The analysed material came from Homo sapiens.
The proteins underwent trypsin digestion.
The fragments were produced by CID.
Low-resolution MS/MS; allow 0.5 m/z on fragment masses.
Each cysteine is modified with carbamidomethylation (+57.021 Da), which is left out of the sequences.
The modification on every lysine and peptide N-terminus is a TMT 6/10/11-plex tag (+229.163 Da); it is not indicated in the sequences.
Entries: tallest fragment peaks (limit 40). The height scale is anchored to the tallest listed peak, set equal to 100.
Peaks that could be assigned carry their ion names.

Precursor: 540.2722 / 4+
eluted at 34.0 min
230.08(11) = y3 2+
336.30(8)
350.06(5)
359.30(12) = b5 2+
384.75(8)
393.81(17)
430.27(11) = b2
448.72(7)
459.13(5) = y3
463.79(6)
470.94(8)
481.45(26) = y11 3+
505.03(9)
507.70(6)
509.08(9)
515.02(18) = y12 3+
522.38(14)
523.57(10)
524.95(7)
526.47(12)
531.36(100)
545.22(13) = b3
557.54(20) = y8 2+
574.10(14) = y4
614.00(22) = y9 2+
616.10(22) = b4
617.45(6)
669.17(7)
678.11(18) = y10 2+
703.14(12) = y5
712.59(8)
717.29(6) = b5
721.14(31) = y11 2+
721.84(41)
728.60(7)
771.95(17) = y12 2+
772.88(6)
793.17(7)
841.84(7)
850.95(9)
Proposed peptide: TVDATSQIHCIEDFHR
Chance of being right: 99%
Theoretical neutral mass: 2157.0476 Da
Precursor mass error: +5.6 ppm
Protein match: Thyroid receptor-interacting protein 6 (TRIP6, Q15654)
Protein positions: 378-393
Termini: one end was not made by the enzyme